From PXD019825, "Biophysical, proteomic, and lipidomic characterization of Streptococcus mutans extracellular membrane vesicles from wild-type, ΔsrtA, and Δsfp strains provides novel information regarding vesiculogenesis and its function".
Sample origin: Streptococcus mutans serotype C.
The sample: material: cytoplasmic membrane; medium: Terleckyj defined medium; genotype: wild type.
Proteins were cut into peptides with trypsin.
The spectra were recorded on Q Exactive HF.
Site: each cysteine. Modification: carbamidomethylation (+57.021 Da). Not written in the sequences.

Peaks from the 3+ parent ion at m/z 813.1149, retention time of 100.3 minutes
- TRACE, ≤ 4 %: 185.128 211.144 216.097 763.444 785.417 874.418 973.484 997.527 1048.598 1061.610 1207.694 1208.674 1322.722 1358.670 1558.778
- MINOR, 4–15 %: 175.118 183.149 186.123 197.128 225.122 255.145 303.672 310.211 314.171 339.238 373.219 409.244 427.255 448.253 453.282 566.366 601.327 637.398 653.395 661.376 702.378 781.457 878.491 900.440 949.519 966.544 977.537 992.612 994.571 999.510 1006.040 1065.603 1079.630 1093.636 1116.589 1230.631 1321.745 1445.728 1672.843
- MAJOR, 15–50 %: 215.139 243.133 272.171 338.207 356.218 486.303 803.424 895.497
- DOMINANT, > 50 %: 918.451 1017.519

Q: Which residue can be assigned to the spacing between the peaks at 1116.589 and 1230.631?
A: The gap equals 114.042 and corresponds to asparagine (N), which has a residue mass of 114.043.

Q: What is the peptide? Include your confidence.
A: ELLAPLKNLSQNVVDTTDLTPR
Match confidence: confident

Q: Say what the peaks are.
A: y(1) at 175.12, int. PL-CO at 183.15, int. LA at 185.13, int. PL at 211.14, a(2) at 215.14, int. SQ at 216.10, b(2)-H2O at 225.12, b(2) at 243.13, y(2)-NH3 at 255.15, y(2) at 272.17, int. VVD at 314.17, b(3)-H2O at 338.21, int. PLK at 339.24, b(3) at 356.22, y(3) at 373.22, b(4)-H2O at 409.24, b(4) at 427.26, int. PLKN at 453.28, y(4) at 486.30, int. PLKNL at 566.37, y(5) at 601.33, int. PLKNLS at 653.40, b(12) 2+ at 661.38, y(6) at 702.38, y(7)-H2O at 785.42, y(7) at 803.42, y(8)-H2O at 900.44, y(8) at 918.45, b(9) at 992.61, y(18)-NH3 2+ at 997.53, y(9)-H2O at 999.51, y(18) 2+ at 1006.04, y(9) at 1017.52, y(10) at 1116.59, b(11) at 1207.69, y(11) at 1230.63, b(12) at 1321.75, y(13) at 1445.73, y(15) at 1672.84

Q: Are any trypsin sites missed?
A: 1, after K7.

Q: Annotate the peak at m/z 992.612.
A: mz=992.612; ion=b(9); description=the first 9 residues (ELLAPLKNL), charge 1+

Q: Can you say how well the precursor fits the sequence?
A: Calculated m/z 813.1147 implies an error of +0.2 ppm.